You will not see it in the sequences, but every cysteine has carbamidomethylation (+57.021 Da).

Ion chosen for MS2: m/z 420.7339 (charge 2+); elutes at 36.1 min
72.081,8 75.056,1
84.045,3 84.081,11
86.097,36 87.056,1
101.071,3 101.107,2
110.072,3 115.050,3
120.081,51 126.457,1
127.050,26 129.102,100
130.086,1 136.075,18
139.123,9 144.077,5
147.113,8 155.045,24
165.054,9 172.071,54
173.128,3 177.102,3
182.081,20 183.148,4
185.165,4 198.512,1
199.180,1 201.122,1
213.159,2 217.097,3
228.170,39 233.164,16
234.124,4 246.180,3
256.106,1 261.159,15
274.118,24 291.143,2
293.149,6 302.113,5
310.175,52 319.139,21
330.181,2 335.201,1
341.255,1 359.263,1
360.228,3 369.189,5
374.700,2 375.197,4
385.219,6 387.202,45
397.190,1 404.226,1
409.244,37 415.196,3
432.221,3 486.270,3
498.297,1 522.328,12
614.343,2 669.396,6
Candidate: GNFIVKY
Assignment confidence: 0.98
Mods: none | Molecular formula: C41H61N9O10 | Explained intensity: 62% | Cleavages seen: 5 of 6 | Organism: Sordaria macrospora | Specificity: one end was not made by the enzyme
Assignments:
72.081,8[imm. V] 75.056,1[unassigned]
84.045,3[unassigned] 84.081,11[imm. K-NH3]
86.097,36[imm. L/I] 87.056,1[imm. N]
101.071,3[unassigned] 101.107,2[imm. K]
110.072,3[unassigned] 115.050,3[unassigned]
120.081,51[imm. F] 126.457,1[unassigned]
127.050,26[unassigned] 129.102,100[unassigned]
130.086,1[unassigned] 136.075,18[imm. Y]
139.123,9[unassigned] 144.077,5[a2]
147.113,8[unassigned] 155.045,24[b2-NH3]
165.054,9[unassigned] 172.071,54[b2]
173.128,3[unassigned] 177.102,3[unassigned]
182.081,20[y1] 183.148,4[unassigned]
185.165,4[int. IV-CO] 198.512,1[unassigned]
199.180,1[unassigned] 201.122,1[unassigned]
213.159,2[int. IV] 217.097,3[unassigned]
228.170,39[int. VK] 233.164,16[int. FI-CO]
234.124,4[unassigned] 246.180,3[unassigned]
256.106,1[unassigned] 261.159,15[int. FI]
274.118,24[unassigned] 291.143,2[a3]
293.149,6[y2-NH3] 302.113,5[b3-NH3]
310.175,52[y2] 319.139,21[b3]
330.181,2[unassigned] 335.201,1[y5++]
341.255,1[int. IVK] 359.263,1[unassigned]
360.228,3[int. FIV] 369.189,5[unassigned]
374.700,2[unassigned] 375.197,4[unassigned]
385.219,6[unassigned] 387.202,45[unassigned]
397.190,1[unassigned] 404.226,1[a4]
409.244,37[y3] 415.196,3[b4-NH3]
432.221,3[b4] 486.270,3[unassigned]
498.297,1[unassigned] 522.328,12[y4]
614.343,2[unassigned] 669.396,6[y5]

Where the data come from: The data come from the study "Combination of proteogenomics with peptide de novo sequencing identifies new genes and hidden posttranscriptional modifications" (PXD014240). Organism of origin: Sordaria macrospora. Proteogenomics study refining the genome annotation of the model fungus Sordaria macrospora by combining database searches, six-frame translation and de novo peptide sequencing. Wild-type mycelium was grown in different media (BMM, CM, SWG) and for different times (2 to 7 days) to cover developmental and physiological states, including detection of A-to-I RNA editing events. Recorded for this sample: strain: R19027 (wild type); genotype: wild type; genome: PRJNA391581; material: mycelium; time: 7 days; medium: BMM liquid medium; method: trypsin digestion, pH 8. Protein digestion was performed with trypsin.